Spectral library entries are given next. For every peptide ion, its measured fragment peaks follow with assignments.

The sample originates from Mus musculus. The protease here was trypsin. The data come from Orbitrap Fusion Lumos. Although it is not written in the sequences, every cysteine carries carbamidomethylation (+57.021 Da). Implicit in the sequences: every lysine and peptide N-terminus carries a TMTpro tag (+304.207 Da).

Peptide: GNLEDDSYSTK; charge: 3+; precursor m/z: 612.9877
110.07 = 60
119.05 = 10
120.08 = 8
136.08 = 100 imm(Y)
156.08 = 56
175.12 = 11
203.07 = 8 int. DS
223.11 = 17
227.07 = 8
230.17 = 42
231.06 = 8 int. DD
232.18 = 10
249.10 = 7
267.11 = 12
272.67 = 18
300.08 = 8
305.21 = 34 tag ion
323.22 = 9
362.24 = 16 b1
364.13 = 11
388.29 = 12
404.28 = 6
415.17 = 8
424.16 = 12
433.18 = 9
434.26 = 16
440.28 = 16
448.28 = 8 a2
450.32 = 6
451.32 = 70 y1
468.28 = 56
476.28 = 88 b2
478.20 = 17
534.36 = 6 y2-H2O
547.34 = 10
552.37 = 42 y2
561.37 = 25 a3
562.35 = 7
582.79 = 11
588.36 = 9
589.36 = 75 b3
603.38 = 29
604.30 = 8
615.35 = 37
616.35 = 38
639.40 = 58 y3
646.41 = 8
658.39 = 14
686.38 = 50
687.39 = 56
718.40 = 36 b4
802.46 = 7 y4
833.43 = 17 b5
898.47 = 6
899.46 = 7
924.46 = 7
948.46 = 32 b6
1017.48 = 33 b7-H2O
1024.52 = 6
1035.49 = 20 b7
1067.57 = 15
1067.65 = 31
1069.57 = 17
1069.66 = 21
P(correct): 99%

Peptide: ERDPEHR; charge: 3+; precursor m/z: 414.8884
110.07 = 23 imm(H)
112.09 = 4 imm(R-NH3)
113.07 = 2
115.09 = 4
116.07 = 3
156.08 = 2
157.11 = 3 y1-H2O
158.09 = 6 y1-NH3
175.12 = 36 y1
249.10 = 3 int. EH-H2O
252.15 = 5
267.11 = 2 int. EH
269.64 = 3 y4++
277.14 = 3
294.17 = 2 y2-H2O
295.15 = 6 y2-NH3
295.68 = 4 b2++
305.21 = 5 tag ion
312.18 = 29 y2
326.97 = 6
344.98 = 100
364.16 = 3 int. PEH
399.00 = 2
405.20 = 2 y6++
406.26 = 2 a1
423.21 = 2 y3-H2O
434.26 = 5 b1
441.22 = 6 y3
451.28 = 2
466.24 = 4 b5++
476.27 = 3
478.24 = 3
478.28 = 4
520.26 = 2 y4-H2O
521.25 = 4 y4-NH3
528.22 = 2
533.24 = 3
538.27 = 45 y4
547.26 = 2
548.26 = 3
549.26 = 4
550.27 = 9
573.33 = 2 b2-NH3
576.25 = 2
578.26 = 3
633.40 = 8
653.30 = 3 y5
688.36 = 5 b3-NH3
705.38 = 13 b3
747.36 = 2
748.37 = 5
773.35 = 2
774.35 = 5
776.36 = 7
792.37 = 3 y6-NH3
803.35 = 2
885.42 = 3
903.48 = 9
913.42 = 2
1040.54 = 3
1069.50 = 5
1082.51 = 2
1087.53 = 12
1242.65 = 6 precursor
P(correct): 99%

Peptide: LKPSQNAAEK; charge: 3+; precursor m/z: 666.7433
110.07 = 12
120.08 = 4
136.08 = 5
148.85 = 5
148.85 = 5
148.86 = 9
148.88 = 6
158.09 = 4
173.15 = 5
175.12 = 23
230.17 = 54
232.18 = 13
248.19 = 6
305.21 = 58 tag ion
323.22 = 6
376.25 = 4
378.27 = 4
388.29 = 32
390.30 = 12 a1
406.26 = 13
411.81 = 4
418.30 = 25 b1
419.26 = 8
425.80 = 11 b2++
436.25 = 5
451.32 = 77 y1
461.30 = 5
468.28 = 4
493.29 = 5
536.34 = 5
550.39 = 4
562.35 = 4 y2-H2O
564.33 = 4
565.29 = 7
565.34 = 11
580.36 = 21 y2
651.40 = 19 y3
653.38 = 10
674.41 = 6 b7++
693.47 = 4
694.48 = 7
695.48 = 15
722.43 = 9 y4
836.48 = 8 y5
850.60 = 12 b2
880.47 = 4
881.47 = 6
988.48 = 5
993.50 = 8
1101.61 = 9
1121.66 = 5
1148.62 = 24 y8
1158.51 = 14
1175.53 = 100
1175.66 = 94
1275.78 = 12
1331.66 = 16
1332.78 = 17
1424.80 = 8
1613.93 = 6
1683.95 = 6
1685.97 = 7
1687.97 = 11
1841.09 = 30
P(correct): 99%

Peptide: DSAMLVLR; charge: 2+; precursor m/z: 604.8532
110.07 = 7
120.08 = 7
136.08 = 5
156.11 = 1
158.09 = 3 y1-NH3
159.09 = 1
175.12 = 17 y1
185.16 = 5
213.16 = 5
230.17 = 8
231.11 = 2
232.18 = 2
271.18 = 5 y2-NH3
288.20 = 3 y2
290.12 = 2 int. SAM
305.21 = 8 tag ion
323.22 = 6
331.23 = 1
348.26 = 1
362.24 = 2
370.24 = 1 y3-NH3
376.25 = 3
387.27 = 1 y3
388.29 = 5
403.20 = 2 int. SAML
404.28 = 3
418.30 = 4
451.32 = 18
475.32 = 3
502.27 = 1
507.27 = 1 b2
522.36 = 2
532.34 = 1
534.28 = 1
534.36 = 1
538.35 = 2
554.35 = 3
564.40 = 2
578.31 = 7 b3
580.36 = 2
610.90 = 2
661.46 = 5
662.34 = 2
667.32 = 2
681.36 = 2 a4
702.43 = 2 y6
709.35 = 16 b4
748.49 = 2
789.46 = 28 y7
791.39 = 2
794.44 = 2 a5
822.43 = 11 b5
839.48 = 8
904.49 = 1
921.50 = 4 b6
979.54 = 3
1031.54 = 2
1035.55 = 12
1053.58 = 100
1053.68 = 3
1078.56 = 3
1080.57 = 2
1189.57 = 1
1290.82 = 3
P(correct): 99%

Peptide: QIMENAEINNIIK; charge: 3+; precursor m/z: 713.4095
110.07 = 20
120.08 = 17
136.08 = 14
159.09 = 6
175.12 = 10
197.13 = 9
200.14 = 6 int. IN-CO
212.07 = 6
226.08 = 6 int. EN-H2O
228.13 = 8 int. IN
229.09 = 12 int. NN
230.17 = 31
232.18 = 7
244.09 = 7 int. EN
305.21 = 32 tag ion
315.13 = 5 int. ENA
323.22 = 21
325.15 = 6
339.20 = 7
342.18 = 9 int. INN
362.24 = 5
375.13 = 6 int. MEN
388.29 = 14
390.30 = 9
403.72 = 8
418.30 = 18
420.24 = 9
428.24 = 14
428.74 = 16
433.27 = 35 b1
450.32 = 7
451.32 = 100 y1
460.74 = 7
475.32 = 7
507.27 = 14
518.36 = 7 a2
535.27 = 6
546.36 = 61 b2
548.37 = 11
563.40 = 6
564.40 = 100 y2
574.39 = 7
604.36 = 20
620.36 = 23
631.41 = 7
661.38 = 5
677.40 = 47 b3
677.49 = 11 y3
741.42 = 23
748.42 = 8
806.44 = 37 b4
837.40 = 7
887.48 = 6
905.57 = 5 y5
920.48 = 31 b5
991.52 = 59 b6
1066.55 = 6
1083.57 = 33
1092.57 = 6 a7
1103.53 = 7 b7-NH3
1120.56 = 49 b7
1269.68 = 7
1269.78 = 16
1424.90 = 15
P(correct): 99%

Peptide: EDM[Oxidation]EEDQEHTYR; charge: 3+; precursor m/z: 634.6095
110.07 = 24 imm(H)
158.09 = 6 y1-NH3
175.12 = 42 y1
227.07 = 6
230.17 = 18
237.12 = 7
239.11 = 7 int. HT
241.08 = 7
244.09 = 6 int. DQ
267.11 = 6 int. EH
279.64 = 8 y4-H2O++
305.21 = 19 tag ion
316.66 = 6
325.18 = 5
348.66 = 6
367.19 = 8
381.19 = 9
399.68 = 9
406.26 = 8 a1
408.19 = 9 y6-H2O++
434.26 = 42 b1
439.23 = 48 y3
444.26 = 9
445.71 = 6
451.28 = 7
521.29 = 5 a2
531.27 = 6 b2-H2O
548.30 = 6
549.28 = 100 b2
558.28 = 9 y4-H2O
559.26 = 8 y4-NH3
576.29 = 80 y4
632.32 = 28 b3-CH4SO
673.39 = 11
675.36 = 33
678.31 = 6 b3-H2O
687.32 = 11 y5-H2O
696.32 = 27 b3
705.33 = 37 y5
733.37 = 7
761.36 = 31 b4-CH4SO
797.37 = 6 a4
815.38 = 7 y6-H2O
816.36 = 51 y6-NH3
825.36 = 15 b4
833.39 = 42 y6
840.43 = 10
843.40 = 6
890.40 = 10 b5-CH4SO
931.39 = 6 y7-NH3
948.41 = 42 y7
1004.43 = 20
1059.45 = 11 y8-H2O
1069.43 = 6 b6
1077.46 = 22 y8
1094.61 = 8
1112.64 = 51
1188.49 = 6 y9-H2O
1206.50 = 11 y9
1267.76 = 47
1289.54 = 7 y10-CH4SO
1404.56 = 8 y11-CH4SO
1422.81 = 20
1576.93 = 6
P(correct): 99%